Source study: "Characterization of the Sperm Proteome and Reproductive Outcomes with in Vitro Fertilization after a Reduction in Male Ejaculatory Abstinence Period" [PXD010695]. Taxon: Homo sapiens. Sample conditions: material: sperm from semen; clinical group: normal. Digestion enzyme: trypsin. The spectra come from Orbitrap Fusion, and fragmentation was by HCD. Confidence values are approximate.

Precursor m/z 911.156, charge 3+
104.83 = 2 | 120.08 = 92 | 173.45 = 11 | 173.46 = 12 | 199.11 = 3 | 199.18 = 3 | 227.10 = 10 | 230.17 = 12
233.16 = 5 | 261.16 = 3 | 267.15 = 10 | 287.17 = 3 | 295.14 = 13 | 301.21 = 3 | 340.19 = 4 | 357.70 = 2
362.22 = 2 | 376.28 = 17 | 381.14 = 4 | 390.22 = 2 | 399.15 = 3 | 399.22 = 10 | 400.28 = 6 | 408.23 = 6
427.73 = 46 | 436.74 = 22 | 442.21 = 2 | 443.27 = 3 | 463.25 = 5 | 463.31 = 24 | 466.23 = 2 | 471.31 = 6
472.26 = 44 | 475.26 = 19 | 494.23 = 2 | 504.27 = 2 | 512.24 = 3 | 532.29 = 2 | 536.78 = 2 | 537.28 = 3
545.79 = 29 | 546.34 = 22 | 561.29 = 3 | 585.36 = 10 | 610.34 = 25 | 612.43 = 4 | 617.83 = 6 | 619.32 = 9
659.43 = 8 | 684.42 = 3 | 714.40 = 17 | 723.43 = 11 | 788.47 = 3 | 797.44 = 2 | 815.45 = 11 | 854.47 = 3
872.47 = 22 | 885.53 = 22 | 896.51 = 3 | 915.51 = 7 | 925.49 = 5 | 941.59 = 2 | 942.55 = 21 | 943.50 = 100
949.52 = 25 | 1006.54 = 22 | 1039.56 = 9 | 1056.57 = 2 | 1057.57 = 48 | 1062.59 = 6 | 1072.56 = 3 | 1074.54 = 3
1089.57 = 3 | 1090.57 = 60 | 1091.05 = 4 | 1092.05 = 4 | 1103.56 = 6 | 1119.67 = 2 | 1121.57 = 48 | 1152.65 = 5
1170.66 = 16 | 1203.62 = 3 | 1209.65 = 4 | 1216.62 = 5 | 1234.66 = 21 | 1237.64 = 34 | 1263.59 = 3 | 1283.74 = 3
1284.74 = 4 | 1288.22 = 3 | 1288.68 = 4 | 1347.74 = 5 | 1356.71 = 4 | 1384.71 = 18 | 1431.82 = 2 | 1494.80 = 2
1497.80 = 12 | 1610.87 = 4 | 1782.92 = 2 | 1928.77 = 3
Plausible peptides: {"[TMT6plex]-AVANETGAFFFLIN[Deamidated]GPEIM[Oxidation]SK[TMT6plex]": "99%"}
PTMs: a TMT 6/10/11-plex tag on the N-terminus, deamidation on N14, oxidation on M19 and a TMT 6/10/11-plex tag on K21
Calculated monoisotopic mass: 2730.4344 Da
Explained intensity: 76%
Bonds covered: 19 of 20
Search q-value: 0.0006
Protein: Transitional endoplasmic reticulum ATPase (VCP, P55072)
Protein's organism: Homo sapiens
Observed mass: 2730.446 Da
Fragment ions:
imm F	120.08
int(PE-CO)	199.11
int(PE)	227.10
tag ion	230.17
int(FL-CO)	233.16
int(FL)	261.16
int(FF-CO)	267.15
int(FF)	295.14
b1	301.21
int(PEI)	340.19
y4^2	362.22
y1	376.28
int(N[Deamidated]GPE)	399.15
int(LIN[Deamidated]G)	399.22
b2	400.28
int(FFL)	408.23
int(FFF)	442.21
y6-CH4SO^2	443.27
y2	463.31
b3	471.31
y6^2	475.26
y3-CH4SO	546.34
y8^2	561.29
b4	585.36
y3	610.34
y9^2	617.83
y4-CH4SO	659.43
b5	714.40
y4	723.43
y5-CH4SO	788.47
b6-H2O	797.44
b6	815.45
b7	872.47
y6-CH4SO	885.53
a8	915.51
b8-H2O	925.49
y7-CH4SO	942.55
b8	943.50
y6	949.52
y7	1006.54
y8-CH4SO	1057.57
b9-H2O	1072.56
b9	1090.57
y8-H2O	1103.56
y8	1121.57
y9-CH4SO	1170.66
a10	1209.65
y9	1234.66
b10	1237.64
y10-CH4SO	1283.74
y10-CH4SO 13C	1284.74
y10	1347.74
a11	1356.71
b11	1384.71
y11	1494.80
b12	1497.80
b13	1610.87
b15	1782.92